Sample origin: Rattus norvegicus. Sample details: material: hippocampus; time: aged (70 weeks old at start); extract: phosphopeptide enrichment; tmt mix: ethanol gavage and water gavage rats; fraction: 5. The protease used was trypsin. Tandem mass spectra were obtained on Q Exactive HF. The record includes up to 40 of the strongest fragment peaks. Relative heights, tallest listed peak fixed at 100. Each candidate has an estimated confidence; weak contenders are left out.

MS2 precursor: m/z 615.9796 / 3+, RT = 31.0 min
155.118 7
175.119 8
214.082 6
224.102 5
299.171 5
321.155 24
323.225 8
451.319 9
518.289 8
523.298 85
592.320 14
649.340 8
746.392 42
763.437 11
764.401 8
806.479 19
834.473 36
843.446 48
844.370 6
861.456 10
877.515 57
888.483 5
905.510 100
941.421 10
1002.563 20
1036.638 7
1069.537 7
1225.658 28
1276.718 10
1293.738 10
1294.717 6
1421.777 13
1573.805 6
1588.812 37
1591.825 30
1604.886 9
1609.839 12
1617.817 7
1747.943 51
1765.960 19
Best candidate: [+304.2071]-RGSSAAAPPGS[+79.9663]PPPGR, very high, 99%
PTMs: a TMTpro tag on the N-terminus and phosphorylation on S11; Error: -2.7 ppm; Explained intensity: 61%; Bond coverage: 6 of 15; Taxon: Rattus norvegicus; Neutral mass: 1844.917 Da
Peak assignments:
155.118 7 none
175.119 8 y1
214.082 6 none
224.102 5 none
299.171 5 none
321.155 24 none
323.225 8 none
451.319 9 none
518.289 8 none
523.298 85 y5
592.320 14 y6-H3PO4
649.340 8 y7-H3PO4
746.392 42 y8-H3PO4
763.437 11 b5
764.401 8 none
806.479 19 a6
834.473 36 b6
843.446 48 y9-H3PO4
844.370 6 y8
861.456 10 none
877.515 57 a7
888.483 5 b7-NH3
905.510 100 b7
941.421 10 y9
1002.563 20 b8
1036.638 7 none
1069.537 7 none
1225.658 28 b11-H3PO4
1276.718 10 none
1293.738 10 none
1294.717 6 none
1421.777 13 none
1573.805 6 none
1588.812 37 none
1591.825 30 none
1604.886 9 none
1609.839 12 none
1617.817 7 none
1747.943 51 none
1765.960 19 none